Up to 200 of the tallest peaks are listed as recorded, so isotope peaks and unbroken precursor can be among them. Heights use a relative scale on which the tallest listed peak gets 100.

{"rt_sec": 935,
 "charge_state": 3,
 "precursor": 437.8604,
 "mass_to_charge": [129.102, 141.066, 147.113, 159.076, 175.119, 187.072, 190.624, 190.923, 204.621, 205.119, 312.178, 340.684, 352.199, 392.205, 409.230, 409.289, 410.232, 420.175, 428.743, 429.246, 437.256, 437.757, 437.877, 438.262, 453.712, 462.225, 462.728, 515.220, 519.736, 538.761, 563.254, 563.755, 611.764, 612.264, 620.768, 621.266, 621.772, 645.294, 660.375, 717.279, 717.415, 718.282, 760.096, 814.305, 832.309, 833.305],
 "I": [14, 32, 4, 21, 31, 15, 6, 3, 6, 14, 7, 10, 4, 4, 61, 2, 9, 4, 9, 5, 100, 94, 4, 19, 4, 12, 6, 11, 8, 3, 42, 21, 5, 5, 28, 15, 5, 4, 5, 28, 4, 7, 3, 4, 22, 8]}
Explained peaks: {"409.23": "y(3)", "563.25": "y(9)^2", "175.12": "y(1)", "620.77": "y(10)^2", "563.76": "y(9)^2 iso1", "159.08": "a(2)", "621.27": "y(10)^2 iso1", "187.07": "b(2)", "205.12": "y(3)^2", "462.23": "y(7)^2", "515.22": "DQDR internal", "340.68": "y(5)^2", "410.23": "y(3) iso1", "519.74": "y(8)^2", "312.18": "y(2)", "462.73": "y(7)^2 iso1", "621.77": "y(10)^2 iso2", "612.26": "y(10)-H2O^2 iso1", "611.76": "y(10)-H2O^2", "453.71": "y(7)-NH3^2", "392.21": "y(3)-NH3"}
Peptide: ADSDQDRDPHR (confident)
PTMs: none | Molecular formula: C50H78N20O22 | Monoisotopic mass: 1310.5600 Da | Intensity explained: 46% | Bonds covered: 8 of 10 | Organism: Homo sapiens | Neutral mass: 1310.559 Da | Termini: one end was not made by the enzyme | Residues the ladder does not order: Q5-D6, R7-D8

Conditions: Taxonomy: Homo sapiens. Conditions of this sample: strain: A431; treatment: BH3-mimetic cocktail (ABT-737 plus S63845); dose: 2.5 µM ABT-737, 0.5 µM S63845. Digestion: trypsin. Acquisition details: instrument Orbitrap Eclipse, fragmentation HCD.